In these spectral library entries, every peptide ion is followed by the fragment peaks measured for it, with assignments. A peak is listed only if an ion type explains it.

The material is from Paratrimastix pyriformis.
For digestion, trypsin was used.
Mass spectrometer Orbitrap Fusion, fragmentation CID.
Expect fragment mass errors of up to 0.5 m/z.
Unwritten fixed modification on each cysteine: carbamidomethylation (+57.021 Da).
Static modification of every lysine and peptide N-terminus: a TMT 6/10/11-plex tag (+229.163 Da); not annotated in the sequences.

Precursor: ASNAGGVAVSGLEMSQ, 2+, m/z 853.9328
347.19	3	y3-H2O
365.18	8	y3
476.13	3	y4-H2O
494.09	8	y4
573.29	8	b4
607.39	12	y5
630.30	3	b5
664.25	9	y6
687.27	5	b6
733.29	4	y7-H2O
751.27	74	y7
752.32	4	y7 isotope
786.42	47	b7
787.59	6	b7 isotope
832.28	5	y8-H2O
844.98	15	prec-H2O++
921.46	30	y9
956.68	100	b9
1020.50	3	y10
1043.54	16	b10
1100.70	4	b11
1134.67	5	y12
1213.85	23	b12
1342.91	17	b13
1473.97	16	b14
1560.92	7	b15
Reliability: very strong

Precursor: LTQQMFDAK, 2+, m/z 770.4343
343.27	14	b1
376.34	12	y1
447.30	99	y2
572.49	14	b3
672.37	7	a4
700.36	19	b4
709.42	19	y4
761.58	64	prec-H2O++
831.48	15	b5
840.44	22	y5
968.45	10	y6
978.53	8	b6
1076.53	6	b7-NH3
1079.60	6	y7-NH3
1093.60	100	b7
1094.45	18	b7 isotope
1096.65	14	y7
1164.68	13	b8
1197.70	31	y8
1198.69	6	y8 isotope
Reliability: very strong

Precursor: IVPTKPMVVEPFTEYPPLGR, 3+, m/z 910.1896
315.35	8	a1
343.32	20	b1
414.38	5	a2
442.29	24	y4 or b2
499.57	27	b5++
539.31	18	y5 or b3
613.57	24	b7++
663.13	42	b8++
702.45	24	y6
703.40	7	y6 isotope
712.67	44	b9++
763.37	6	y18+++
777.25	100	b10++
932.56	5	y8
949.88	4	b13++
1079.76	3	y9
1096.08	23	y17++ or b15++
1176.72	49	y10
1177.91	46	y10 isotope
1277.65	3	b19++
1305.81	15	y11
1306.84	14	y11 isotope
1324.93	3	b8
1404.90	15	y12
1405.88	13	y12 isotope
1503.97	5	y13
1505.10	5	y13 isotope
1553.06	5	b10
1732.06	11	y15
1733.04	15	y15 isotope
Reliability: very strong